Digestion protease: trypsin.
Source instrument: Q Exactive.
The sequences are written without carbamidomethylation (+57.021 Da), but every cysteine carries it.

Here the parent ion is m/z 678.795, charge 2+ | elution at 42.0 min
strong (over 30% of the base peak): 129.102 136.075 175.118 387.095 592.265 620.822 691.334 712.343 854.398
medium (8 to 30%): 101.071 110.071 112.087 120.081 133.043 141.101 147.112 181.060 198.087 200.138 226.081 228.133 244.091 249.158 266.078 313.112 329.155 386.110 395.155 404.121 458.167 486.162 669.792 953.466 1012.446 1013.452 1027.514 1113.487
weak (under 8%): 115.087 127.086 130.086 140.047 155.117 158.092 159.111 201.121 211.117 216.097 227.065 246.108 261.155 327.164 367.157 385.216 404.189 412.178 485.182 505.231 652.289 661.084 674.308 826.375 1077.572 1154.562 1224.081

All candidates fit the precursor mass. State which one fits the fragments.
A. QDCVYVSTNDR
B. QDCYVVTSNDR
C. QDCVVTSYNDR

Which one? A, QDCVYVSTNDR. Ion types: b and y; matched: 10 for A, 8 for B and 7 for C.

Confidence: 99%
Marked peaks: 101.07 a1 | 112.09 imm. R-NH3 | 133.04 imm. C(cam) | 136.08 imm. Y | 158.09 y1-NH3 | 175.12 y1 | 216.10 a2 | 226.08 b2-H2O | 227.07 b2-NH3 | 244.09 b2 | 386.11 b3-H2O | 387.10 b3-NH3 | 404.12 b3 | 404.19 y3 | 485.18 b4-H2O | 486.16 b4-NH3 | 505.23 y4 | 592.27 y5 | 669.79 prec-H2O++ | 674.31 y6-NH3 | 691.33 y6 | 854.40 y7 | 953.47 y8 | 1113.49 y9